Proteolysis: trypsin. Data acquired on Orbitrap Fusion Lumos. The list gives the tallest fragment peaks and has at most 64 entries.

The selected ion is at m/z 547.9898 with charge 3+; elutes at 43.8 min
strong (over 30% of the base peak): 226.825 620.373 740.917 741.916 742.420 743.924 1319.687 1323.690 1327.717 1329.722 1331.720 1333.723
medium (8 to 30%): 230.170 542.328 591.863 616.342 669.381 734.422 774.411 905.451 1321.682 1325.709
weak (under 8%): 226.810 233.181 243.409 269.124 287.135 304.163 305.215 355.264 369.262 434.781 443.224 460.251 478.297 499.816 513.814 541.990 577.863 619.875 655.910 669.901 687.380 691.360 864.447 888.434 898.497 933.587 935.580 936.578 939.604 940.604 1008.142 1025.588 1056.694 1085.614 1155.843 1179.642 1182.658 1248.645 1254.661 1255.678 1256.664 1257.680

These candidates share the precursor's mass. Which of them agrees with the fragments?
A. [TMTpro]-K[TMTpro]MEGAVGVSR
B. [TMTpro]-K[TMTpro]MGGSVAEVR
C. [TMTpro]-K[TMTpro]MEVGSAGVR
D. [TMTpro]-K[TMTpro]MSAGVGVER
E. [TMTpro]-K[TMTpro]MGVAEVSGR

The answer is D, [TMTpro]-K[TMTpro]MSAGVGVER. Ion types: b and y; matched: 5 for A, 6 for B, 5 for C, 15 for D and 5 for E.

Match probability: 0.99
Annotation: 287.135 = y2-NH3+, 304.163 = y2+, 305.215 = whole tag, 369.262 = b1++, 434.781 = b2++, 443.224 = y4-NH3+, 460.251 = y4+, 478.297 = b3++, 513.814 = b4++, 541.990 = p-H2O+++, 542.328 = b5++, 591.863 = b6++, 616.342 = y6+, 620.373 = b7++, 669.901 = b8++, 687.380 = y7+, 734.422 = b9++, 774.411 = y8+, 888.434 = y9-NH3+, 905.451 = y9+